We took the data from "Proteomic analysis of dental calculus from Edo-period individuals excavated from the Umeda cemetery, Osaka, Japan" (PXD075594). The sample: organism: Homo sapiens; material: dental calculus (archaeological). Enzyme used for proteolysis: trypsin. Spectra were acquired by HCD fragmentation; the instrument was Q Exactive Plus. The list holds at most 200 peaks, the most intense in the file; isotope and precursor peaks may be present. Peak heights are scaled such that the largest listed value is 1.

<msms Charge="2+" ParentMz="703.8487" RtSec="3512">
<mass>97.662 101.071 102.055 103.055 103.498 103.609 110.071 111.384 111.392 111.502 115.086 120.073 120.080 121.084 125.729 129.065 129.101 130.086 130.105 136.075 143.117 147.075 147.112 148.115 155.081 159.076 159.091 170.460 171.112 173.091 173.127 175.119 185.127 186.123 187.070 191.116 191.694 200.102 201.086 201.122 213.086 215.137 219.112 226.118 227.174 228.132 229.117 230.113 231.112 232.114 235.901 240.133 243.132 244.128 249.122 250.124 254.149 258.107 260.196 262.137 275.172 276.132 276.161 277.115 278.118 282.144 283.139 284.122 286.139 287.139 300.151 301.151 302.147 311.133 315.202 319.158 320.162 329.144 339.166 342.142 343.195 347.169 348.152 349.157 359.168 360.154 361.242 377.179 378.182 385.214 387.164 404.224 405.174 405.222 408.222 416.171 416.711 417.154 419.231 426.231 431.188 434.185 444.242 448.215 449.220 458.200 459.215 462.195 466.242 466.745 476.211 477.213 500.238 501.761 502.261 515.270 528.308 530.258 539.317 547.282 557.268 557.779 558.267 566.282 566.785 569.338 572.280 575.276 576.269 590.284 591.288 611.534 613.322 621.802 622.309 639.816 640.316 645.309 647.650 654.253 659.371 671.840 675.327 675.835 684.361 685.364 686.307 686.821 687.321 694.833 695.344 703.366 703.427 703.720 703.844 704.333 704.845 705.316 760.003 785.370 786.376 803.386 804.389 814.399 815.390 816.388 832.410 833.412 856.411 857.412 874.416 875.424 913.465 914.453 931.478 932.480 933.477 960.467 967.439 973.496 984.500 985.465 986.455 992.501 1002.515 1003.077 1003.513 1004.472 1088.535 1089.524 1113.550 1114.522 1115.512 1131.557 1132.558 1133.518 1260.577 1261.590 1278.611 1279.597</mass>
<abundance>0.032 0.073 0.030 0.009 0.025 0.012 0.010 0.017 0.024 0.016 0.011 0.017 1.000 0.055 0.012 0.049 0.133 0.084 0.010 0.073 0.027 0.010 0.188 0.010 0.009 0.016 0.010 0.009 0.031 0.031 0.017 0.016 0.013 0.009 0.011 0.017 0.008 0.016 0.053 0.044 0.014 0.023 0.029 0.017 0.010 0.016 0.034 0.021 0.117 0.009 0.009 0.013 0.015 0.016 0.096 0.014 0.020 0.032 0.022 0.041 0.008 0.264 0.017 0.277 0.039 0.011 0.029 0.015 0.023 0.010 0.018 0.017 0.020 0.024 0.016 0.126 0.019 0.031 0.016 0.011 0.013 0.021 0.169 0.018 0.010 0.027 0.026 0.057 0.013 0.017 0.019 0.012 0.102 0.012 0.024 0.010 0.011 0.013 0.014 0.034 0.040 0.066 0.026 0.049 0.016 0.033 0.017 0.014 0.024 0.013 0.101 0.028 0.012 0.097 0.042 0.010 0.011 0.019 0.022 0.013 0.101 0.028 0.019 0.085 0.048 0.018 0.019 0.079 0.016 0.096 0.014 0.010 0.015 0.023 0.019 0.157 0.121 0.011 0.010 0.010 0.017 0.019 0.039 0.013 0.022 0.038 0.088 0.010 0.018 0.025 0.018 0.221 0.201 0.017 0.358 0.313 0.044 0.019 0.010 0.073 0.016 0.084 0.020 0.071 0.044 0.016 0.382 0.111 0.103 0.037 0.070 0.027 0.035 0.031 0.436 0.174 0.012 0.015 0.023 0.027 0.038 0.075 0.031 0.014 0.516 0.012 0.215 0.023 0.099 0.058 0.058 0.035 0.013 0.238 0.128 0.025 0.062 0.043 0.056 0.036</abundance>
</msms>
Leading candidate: GAFEAVELRDGDK, 99%
Modifications: none; Molecular formula: C60H95N17O22; Calculated monoisotopic mass: 1405.6838 Da; Error: -0.6 ppm; Bonds covered: 11 of 12; Observed mass: 1405.683 Da; Specificity: one end was not made by the enzyme
Identified fragments: F immonium = 120.08, y9+ = 1002.52, y8+ = 931.48, y7+ = 832.41, precursor++ = 703.84, internal FE = 277.12, b3+ = 276.13, y10+ = 1131.56, y9+ 13C = 1003.51, y1+ = 147.11, y8+ 13C = 932.48, internal AFE = 348.15, y11++ = 639.82, y1-H2O+ = 129.10, y10+ 13C = 1132.56, y3+ = 319.16, y11++ 13C = 640.32, y7+ 13C = 833.41, b4+ = 405.17, b5+ = 476.21, b6-H2O+ = 557.27, b10+ = 1088.54, y9++ = 501.76, internal FE-CO = 249.12, y5+ = 590.28, b7-H2O+ = 686.31, y10++ = 566.28, y1-NH3+ = 130.09, b6+ = 575.28, a2+ = 101.07, y7-H2O+ = 814.40, y4+ = 434.19, b12+ = 1260.58, y10-H2O+ = 1113.55, a4+ = 377.18, y11+ = 1278.61, F immonium 13C = 121.08, internal EA = 201.09, b2+ = 129.07, a5+ = 448.22, y10++ 13C = 566.79, internal VE-CO = 201.12, y7-NH3+ = 815.39, b12+ 13C = 1261.59, y9++ 13C = 502.26, y2+ = 262.14, y12++ = 675.33, internal FE 13C = 278.12, y6-H2O+ = 685.36, y9-H2O+ = 984.50, y10-NH3+ = 1114.52, y8-H2O+ = 913.47, internal VE = 229.12, b5-H2O+ = 458.20, internal AV = 171.11, y8-NH3+ = 914.45, internal EA-CO = 173.09, E immonium = 102.06, internal AF = 219.11, b5+ 13C = 477.21, internal AV-CO = 143.12, b9+ = 973.50, precursor-H2O++ = 694.83, y8++ = 466.24, internal EL-CO = 215.14, y5-H2O+ = 572.28, y3+ 13C = 320.16, b6-H2O+ 13C = 558.27, b4-H2O+ = 387.16, internal AFE 13C = 349.16, internal EAV = 300.15, y3-H2O+ = 301.15, internal AF-CO = 191.12, internal LRD = 385.21, y7-NH3+ 13C = 816.39, y2-H2O+ = 244.13, a5+ 13C = 449.22, internal EL = 243.13, y5+ 13C = 591.29, internal FE-CO 13C = 250.12, a6+ = 547.28, y12++ 13C = 675.84, a4+ 13C = 378.18, y8++ 13C = 466.75, y8+ 13C2 = 933.48, y7++ = 416.71, internal EAV-H2O = 282.14, y1+ 13C = 148.12, y4-H2O+ = 416.17, y1-H2O+ 13C = 130.11